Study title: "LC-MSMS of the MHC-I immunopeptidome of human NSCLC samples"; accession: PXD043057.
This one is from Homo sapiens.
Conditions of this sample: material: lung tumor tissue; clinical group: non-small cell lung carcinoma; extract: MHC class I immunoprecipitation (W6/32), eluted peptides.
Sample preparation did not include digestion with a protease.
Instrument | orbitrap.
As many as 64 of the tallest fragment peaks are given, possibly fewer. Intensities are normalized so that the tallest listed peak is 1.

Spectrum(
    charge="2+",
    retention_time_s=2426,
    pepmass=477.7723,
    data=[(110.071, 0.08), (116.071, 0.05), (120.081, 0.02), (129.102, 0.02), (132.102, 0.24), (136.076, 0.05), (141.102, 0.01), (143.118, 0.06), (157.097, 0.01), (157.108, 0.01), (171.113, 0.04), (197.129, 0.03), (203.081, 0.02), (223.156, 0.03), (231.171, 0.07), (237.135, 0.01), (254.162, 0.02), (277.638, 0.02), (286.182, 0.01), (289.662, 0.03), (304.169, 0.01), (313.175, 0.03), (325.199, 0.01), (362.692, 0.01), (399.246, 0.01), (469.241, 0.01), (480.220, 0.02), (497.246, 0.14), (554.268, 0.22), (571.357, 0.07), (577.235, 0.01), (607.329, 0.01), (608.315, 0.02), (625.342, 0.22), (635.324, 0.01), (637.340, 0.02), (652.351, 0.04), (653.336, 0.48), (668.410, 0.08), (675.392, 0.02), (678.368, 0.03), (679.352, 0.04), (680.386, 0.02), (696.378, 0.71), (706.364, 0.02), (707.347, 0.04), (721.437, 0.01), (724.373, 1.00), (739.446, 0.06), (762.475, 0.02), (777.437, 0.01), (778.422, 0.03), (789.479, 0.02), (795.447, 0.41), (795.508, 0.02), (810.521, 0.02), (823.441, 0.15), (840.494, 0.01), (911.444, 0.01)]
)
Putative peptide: RPQDGVAVL
Certainty: 99%
Chemical formula: C41H71N13O13
Calculated monoisotopic mass: 953.5294 Da
Precursor error: +0.6 ppm
Intensity explained: 80%
Bond coverage: 6 of 8
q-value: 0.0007
From protein: Unconventional myosin-Ic (MYO1C, O00159)
Residues whose order the peaks leave open: R1-P2, Q3-D4
Fragment annotation:
724.373	b7
696.378	a7
653.336	b6
795.447	a8
132.102	y1
554.268	b5
625.342	a6
823.441	b8
497.246	b4
231.171	y2
143.118	internal VA-CO
707.347	b7-NH3
171.113	internal VA
254.162	b2
706.364	b7-H2O
129.102	internal GV-CO
480.220	b4-NH3
277.638	b5 2+
362.692	b7 2+
635.324	b6-H2O
237.135	b2-NH3
157.097	internal GV